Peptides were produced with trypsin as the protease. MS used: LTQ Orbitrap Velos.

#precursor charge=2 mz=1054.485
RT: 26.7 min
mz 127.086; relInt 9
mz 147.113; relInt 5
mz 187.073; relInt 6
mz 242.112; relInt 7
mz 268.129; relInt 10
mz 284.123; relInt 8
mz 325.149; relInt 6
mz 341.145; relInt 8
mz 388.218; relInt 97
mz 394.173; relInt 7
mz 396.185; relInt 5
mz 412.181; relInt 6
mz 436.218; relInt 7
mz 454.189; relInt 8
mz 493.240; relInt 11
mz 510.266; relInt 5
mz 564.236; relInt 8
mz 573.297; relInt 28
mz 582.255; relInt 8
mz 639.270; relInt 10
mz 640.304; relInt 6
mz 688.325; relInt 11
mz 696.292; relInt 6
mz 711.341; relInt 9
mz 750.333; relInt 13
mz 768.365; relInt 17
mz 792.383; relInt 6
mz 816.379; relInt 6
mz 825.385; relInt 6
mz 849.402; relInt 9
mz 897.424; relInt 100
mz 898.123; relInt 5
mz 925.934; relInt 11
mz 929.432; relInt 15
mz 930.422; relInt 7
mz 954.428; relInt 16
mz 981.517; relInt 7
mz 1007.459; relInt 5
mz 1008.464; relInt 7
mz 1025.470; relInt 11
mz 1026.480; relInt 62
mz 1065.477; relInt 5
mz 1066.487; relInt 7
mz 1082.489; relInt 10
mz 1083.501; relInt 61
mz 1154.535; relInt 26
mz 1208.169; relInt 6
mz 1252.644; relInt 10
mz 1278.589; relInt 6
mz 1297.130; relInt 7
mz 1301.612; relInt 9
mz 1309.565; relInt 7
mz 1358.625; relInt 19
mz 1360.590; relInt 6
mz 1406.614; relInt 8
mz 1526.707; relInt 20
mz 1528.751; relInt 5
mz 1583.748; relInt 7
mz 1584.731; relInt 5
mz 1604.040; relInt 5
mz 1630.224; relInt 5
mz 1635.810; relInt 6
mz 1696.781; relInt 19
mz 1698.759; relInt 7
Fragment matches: 147.113 -> y1+, 187.073 -> b2+, 242.112 -> int. QP(ox), 268.129 -> int. GPP(ox), 325.149 -> int. GPP(ox)G, 388.218 -> y4+, 394.173 -> b5-H2O+, 396.185 -> int. P(ox)GPAG, 412.181 -> b5+, 436.218 -> int. PP(ox)GPA, 454.189 -> int. PP(ox)GAD, 493.240 -> int. PP(ox)GPAG, 564.236 -> b7-H2O+, 573.297 -> y6+, 582.255 -> b7+, 688.325 -> y7+, 750.333 -> b9+, 792.383 -> y18++, 816.379 -> y9+, 897.424 -> y20++, 925.934 -> y21++, 929.432 -> y10+, 954.428 -> b11+, 1007.459 -> b12-H2O+, 1008.464 -> y11-H2O+, 1025.470 -> b12+, 1026.480 -> y11+, 1065.477 -> y12-H2O+, 1066.487 -> y12-NH3+, 1082.489 -> b13+, 1083.501 -> y12+, 1154.535 -> y13+, 1301.612 -> y14+, 1358.625 -> y15+, 1526.707 -> y17+, 1583.748 -> y18+, 1696.781 -> y19+
Proposed peptides:
1. GEAGPP(ox)GPAGFAGPP(ox)GADGQP(ox)GAK [moderate, 75%]
Precursor neutral mass: 2106.955 Da